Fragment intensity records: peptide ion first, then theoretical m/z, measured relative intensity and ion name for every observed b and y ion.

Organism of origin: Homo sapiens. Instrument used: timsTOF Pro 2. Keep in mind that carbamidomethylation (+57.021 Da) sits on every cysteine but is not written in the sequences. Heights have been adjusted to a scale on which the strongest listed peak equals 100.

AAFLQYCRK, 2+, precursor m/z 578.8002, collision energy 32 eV
290.150 62 b3
463.245 45 y3
626.308 100 y4
754.366 77 y5
867.451 75 y6
1014.519 63 y7
1085.556 14 y8

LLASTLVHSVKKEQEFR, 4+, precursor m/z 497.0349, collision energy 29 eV
322.187 55 y2
418.717 52 y6(2+)
575.814 100 y9(2+)
579.289 100 y4
644.344 82 y10(2+)
693.878 16 y11(2+)
708.331 36 y5
800.944 75 y13(2+)
836.426 33 y6
879.979 70 y15(2+)
936.521 64 y16(2+)
964.521 63 y7
1063.589 21 y8
1150.621 16 y9
1287.680 16 y10

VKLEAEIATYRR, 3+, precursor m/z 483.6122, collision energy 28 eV
341.255 19 b3
390.230 58 y6(2+)
490.270 43 y8(2+)
494.283 53 y3
554.791 100 y9(2+)
595.331 7 y4
611.333 79 y10(2+)
666.368 34 y5
670.377 15 b6
675.380 35 y11(2+)
779.452 15 y6
783.461 35 b7
979.532 49 y8